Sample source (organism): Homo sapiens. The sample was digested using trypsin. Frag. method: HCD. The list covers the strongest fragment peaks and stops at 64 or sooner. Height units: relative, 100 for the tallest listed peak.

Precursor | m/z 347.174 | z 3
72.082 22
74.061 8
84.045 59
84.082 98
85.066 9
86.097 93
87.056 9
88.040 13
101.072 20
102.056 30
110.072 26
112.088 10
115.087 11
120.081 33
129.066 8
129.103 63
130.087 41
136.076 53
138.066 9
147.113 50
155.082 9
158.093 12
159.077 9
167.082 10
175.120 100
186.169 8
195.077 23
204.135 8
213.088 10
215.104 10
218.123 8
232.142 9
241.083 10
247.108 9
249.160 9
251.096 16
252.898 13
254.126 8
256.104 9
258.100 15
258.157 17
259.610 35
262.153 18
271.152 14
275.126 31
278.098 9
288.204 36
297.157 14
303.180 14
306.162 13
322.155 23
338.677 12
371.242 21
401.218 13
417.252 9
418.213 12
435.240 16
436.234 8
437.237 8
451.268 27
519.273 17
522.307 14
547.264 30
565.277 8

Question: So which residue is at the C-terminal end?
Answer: R, that is, arginine.

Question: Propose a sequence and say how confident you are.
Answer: HHQDAYIR
Certainty: 0.99
Other possibilities: none close

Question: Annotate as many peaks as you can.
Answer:
84.045	imm. Q-NH3
86.097	imm. L/I
88.040	imm. D
101.072	imm. Q
110.072	imm. H
112.088	imm. R-NH3
136.076	imm. Y
138.066	b2^2+
158.093	y1-NH3
175.120	y1
251.096	b4-NH3^2+
259.610	b4^2+
275.126	b2
288.204	y2
451.268	y3
522.307	y4

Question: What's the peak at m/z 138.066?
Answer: The peak at m/z 138.066 comes from b2^2+, that is, the first 2 residues (HH), charge 2+.

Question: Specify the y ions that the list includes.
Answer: y1, y2, y3 and y4.

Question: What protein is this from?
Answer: Engulfment and cell motility protein 1 (ELMO1, Q92556), residues 390 to 397.

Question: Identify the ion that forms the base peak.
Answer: At m/z 175.120 the ion is y1, which denotes the last residue (R), charge 1+.